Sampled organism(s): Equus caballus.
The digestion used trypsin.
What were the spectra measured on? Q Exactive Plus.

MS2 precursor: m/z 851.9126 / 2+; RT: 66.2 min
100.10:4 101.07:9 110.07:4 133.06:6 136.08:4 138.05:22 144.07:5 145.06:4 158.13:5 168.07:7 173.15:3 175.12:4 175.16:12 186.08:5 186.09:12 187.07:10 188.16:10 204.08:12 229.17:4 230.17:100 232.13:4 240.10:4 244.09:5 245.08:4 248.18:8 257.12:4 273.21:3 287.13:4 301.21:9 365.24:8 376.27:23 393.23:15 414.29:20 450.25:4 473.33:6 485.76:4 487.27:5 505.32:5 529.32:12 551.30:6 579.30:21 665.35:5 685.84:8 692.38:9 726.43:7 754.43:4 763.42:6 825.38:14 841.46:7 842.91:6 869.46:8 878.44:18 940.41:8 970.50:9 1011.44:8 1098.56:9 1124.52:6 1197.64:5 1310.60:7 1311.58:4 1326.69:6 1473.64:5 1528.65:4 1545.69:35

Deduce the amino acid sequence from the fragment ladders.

From precursor m/z 851.9126 and charge 2+, the neutral mass comes to 1701.811 Da.

y-ion series, C-terminus onward, starting at 19.018 (water plus a proton):
y1 376.27: +357.25 = K(+229.16)
y2 505.32: +129.05 = E
y3 665.35: +160.03 = C(+57.02)
y4 825.38: +160.03 = C(+57.02)
y5 940.41: +115.03 = D
y6 1011.44: +71.03 = A
y7 1124.52: +113.08 = L/I
y(n) 1310.60: +186.08 = possibly W, or A + D, or E + G (order not shown)
Going from the last y ion to the whole peptide (MH+): 392.22 = Y with the terminal +229.16

b ions: N-terminus first, starting mass one proton (1.007):
b1 393.23: +392.22 = Y with the terminal +229.16
b2 450.25: +57.02 = G
b3 579.30: +129.05 = E
b4 692.38: +113.08 = L/I
b5 763.42: +71.04 = A
b6 878.44: +115.02 = D

With a calculated mass of 1701.811 Da, [+229.1629]-YGELADC[+57.0215]C[+57.0215]EK[+229.1629] is the matched peptide. Telling L from I takes more than these masses.

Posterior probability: 99%
Fragment ions:
y1: 376.27
y2: 505.32
y3: 665.35
y4: 825.38
y5: 940.41
y6: 1011.44
y7: 1124.52
y9: 1310.60
b1: 393.23
b2: 450.25
b3: 579.30
b4: 692.38
b5: 763.42
b6: 878.44
a1: 365.24
a3: 551.30
precursor-H2O²⁺: 842.91
Imm-Y: 136.08
cleaved tag: 230.17